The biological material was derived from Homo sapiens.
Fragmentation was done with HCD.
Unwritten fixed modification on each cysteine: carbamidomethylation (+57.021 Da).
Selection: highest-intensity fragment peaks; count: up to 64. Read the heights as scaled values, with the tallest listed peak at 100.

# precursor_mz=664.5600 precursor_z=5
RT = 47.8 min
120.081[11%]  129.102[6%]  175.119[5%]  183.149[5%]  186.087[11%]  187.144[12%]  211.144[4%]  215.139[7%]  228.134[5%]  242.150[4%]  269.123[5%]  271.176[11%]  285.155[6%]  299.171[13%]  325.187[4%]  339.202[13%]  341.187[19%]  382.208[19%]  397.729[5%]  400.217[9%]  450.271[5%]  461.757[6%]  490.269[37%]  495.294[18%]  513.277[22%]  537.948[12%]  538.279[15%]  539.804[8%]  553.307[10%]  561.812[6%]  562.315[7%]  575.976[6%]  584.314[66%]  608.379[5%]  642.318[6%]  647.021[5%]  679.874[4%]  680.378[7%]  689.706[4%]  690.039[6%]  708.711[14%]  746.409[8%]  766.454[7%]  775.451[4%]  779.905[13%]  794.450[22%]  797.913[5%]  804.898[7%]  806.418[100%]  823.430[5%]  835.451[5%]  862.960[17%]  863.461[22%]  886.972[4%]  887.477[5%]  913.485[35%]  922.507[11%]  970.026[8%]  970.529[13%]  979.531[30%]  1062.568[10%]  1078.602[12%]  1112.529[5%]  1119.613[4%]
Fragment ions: y1 +R 175.12 | y5 553.31 | y9++ 561.81 | y11++ +HV 679.87 | b5 513.28 | b6 +A 584.31 | b7++ +P 341.19 | b8 +L 794.45 | b8++ 397.73 | b9 +Q 922.51 | b9++ 461.76 | b10 +G 979.53 | b10++ 490.27 | b11 +V 1078.60 | b11++ 539.80 | b15-NH3++ 680.38 | a8 766.45 | internal GGA 186.09 | internal LGG 228.13 | internal IAG 242.15 | internal QGV 285.16 | internal LQG 299.17 | internal PLQ 339.20 | internal PLQGV 495.29 | internal PLQGVL 608.38 | y9++ isotope 562.32
Best candidate: RIAGDAPLQGVLGGALTIPCHVHYLRPPPSR (0.90)
Calculated monoisotopic mass: 3317.7932 Da | Error: -8.9 ppm | Observed mass: 3317.764 Da | Residues the ladder does not order: R1-D5, L12-C20, H21-V22, H23-R26, P27-S30